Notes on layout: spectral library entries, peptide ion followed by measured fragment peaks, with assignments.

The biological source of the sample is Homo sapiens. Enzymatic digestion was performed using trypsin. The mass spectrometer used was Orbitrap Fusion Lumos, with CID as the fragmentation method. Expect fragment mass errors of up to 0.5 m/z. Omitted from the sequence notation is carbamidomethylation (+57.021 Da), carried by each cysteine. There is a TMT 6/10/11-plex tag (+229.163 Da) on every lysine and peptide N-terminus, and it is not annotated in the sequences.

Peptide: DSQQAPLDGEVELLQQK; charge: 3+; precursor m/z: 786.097
376.31	40	y1
377.32	7	y1 13C
486.38	5	y2-H2O
487.36	9	y2-NH3
504.38	56	y2
505.35	13	y2 13C
512.25	6	?
611.37	4	?
615.41	11	y3-NH3
616.39	5	y3-NH3 13C
632.44	61	y3
633.43	25	y3 13C
636.13	21	b10²⁺
685.75	26	b11²⁺ or y10-H2O²⁺
688.39	12	b4
689.38	6	b4 13C
722.42	13	?
728.52	7	y4-NH3
729.53	4	y4-NH3 13C
740.50	29	?
741.47	29	?
745.53	24	y4
746.49	11	y4 13C
749.76	15	b12²⁺
750.39	47	?
751.50	4	?
754.55	93	?
758.74	4	?
759.47	64	b5
760.42	27	b5 13C
767.59	5	?
768.53	9	?
769.60	4	?
774.52	4	?
797.61	5	b13-H2O²⁺
806.83	100	b13²⁺
811.48	4	?
831.55	6	?
832.52	7	?
853.55	5	?
854.54	9	?
858.67	7	y5
859.63	5	y5 13C
862.91	22	b14²⁺
863.53	69	?
927.44	5	?
969.63	9	b7 or y6-H2O
970.60	6	?
987.66	5	y6
988.66	4	y6 13C
991.50	48	b16²⁺
1084.62	7	b8
1085.56	4	b8 13C
1094.67	7	?
1095.63	5	?
1223.70	5	?
1270.71	8	b10
1271.74	9	?
1369.84	6	?
1370.73	8	y10-NH3
1498.79	5	b12
1499.75	9	?
1612.92	5	?
1725.98	5	?
Conf.: high

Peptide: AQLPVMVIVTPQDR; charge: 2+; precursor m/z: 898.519
273.11	2	?
301.27	8	b1
318.30	2	?
341.17	2	?
401.24	6	?
428.46	2	?
429.30	33	b2
484.83	2	?
498.30	5	y4-NH3
514.37	15	a3
515.27	10	y4
542.38	28	b3
599.25	4	y5-NH3
616.42	8	y5
639.49	3	b4
710.53	2	a5
715.50	7	y6
728.55	3	?
738.52	8	b5
785.49	36	?
828.55	11	y7
838.40	2	?
848.27	2	?
862.77	5	?
863.51	2	?
866.59	3	?
867.67	2	?
868.64	3	?
869.57	11	b6
870.52	17	?
874.66	4	?
876.49	11	?
877.17	7	?
878.20	7	?
880.59	5	?
881.49	2	?
885.71	2	?
889.81	7	?
927.54	5	y8
968.63	15	b7
980.41	2	?
1058.63	9	y9
1064.41	2	?
1080.49	2	?
1081.72	13	b8
1157.63	2	y10
1180.79	15	b9
1210.73	2	?
1236.84	2	?
1237.84	4	y11-NH3
1254.73	100	y11
1255.74	11	y11 13C
1263.87	2	b10-H2O
1281.83	17	b10
1367.80	17	y12
1478.80	3	y13-NH3
1495.84	11	y13
1566.89	6	?
1621.99	14	b13
1637.93	6	?
1638.92	7	?
1639.94	4	?
1640.97	4	?
1641.84	4	?
Conf.: high